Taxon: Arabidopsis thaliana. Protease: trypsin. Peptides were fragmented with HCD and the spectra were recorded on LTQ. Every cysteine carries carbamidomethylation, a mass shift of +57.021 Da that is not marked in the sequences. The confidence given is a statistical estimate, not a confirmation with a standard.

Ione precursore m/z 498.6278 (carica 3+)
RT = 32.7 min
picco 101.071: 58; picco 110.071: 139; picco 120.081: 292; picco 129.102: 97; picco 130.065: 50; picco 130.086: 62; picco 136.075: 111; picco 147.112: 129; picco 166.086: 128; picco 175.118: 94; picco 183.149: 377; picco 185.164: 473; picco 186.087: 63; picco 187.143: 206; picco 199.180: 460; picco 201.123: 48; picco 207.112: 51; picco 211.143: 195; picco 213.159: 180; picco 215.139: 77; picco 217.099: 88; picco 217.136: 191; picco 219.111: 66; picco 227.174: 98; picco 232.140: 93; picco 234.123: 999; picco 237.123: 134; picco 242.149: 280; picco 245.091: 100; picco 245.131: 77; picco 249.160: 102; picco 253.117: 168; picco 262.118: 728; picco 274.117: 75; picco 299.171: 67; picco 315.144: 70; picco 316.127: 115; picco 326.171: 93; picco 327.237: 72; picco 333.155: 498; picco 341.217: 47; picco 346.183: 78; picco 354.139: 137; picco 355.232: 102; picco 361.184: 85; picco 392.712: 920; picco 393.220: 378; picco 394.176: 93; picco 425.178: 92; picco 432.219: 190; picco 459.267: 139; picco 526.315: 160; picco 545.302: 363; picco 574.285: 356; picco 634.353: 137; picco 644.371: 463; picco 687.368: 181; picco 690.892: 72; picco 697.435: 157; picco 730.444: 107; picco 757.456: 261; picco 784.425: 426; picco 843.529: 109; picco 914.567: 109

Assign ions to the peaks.
147.112 (y1+), 730.444 (y6+), 843.529 (y7+), 914.567 (y8+), 526.315 (y9++), 634.353 (y11++), 690.892 (y12++), 227.174 (b2+), 326.171 (b6++), 129.102 (y1-H2O+), 130.086 (y1-NH3+), 545.302 (b10-NH3++), 199.180 (a2+), 101.071 (imm Q), 110.071 (imm H)

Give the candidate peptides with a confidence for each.
LISEHALTLQQIK
Match probability: 0.99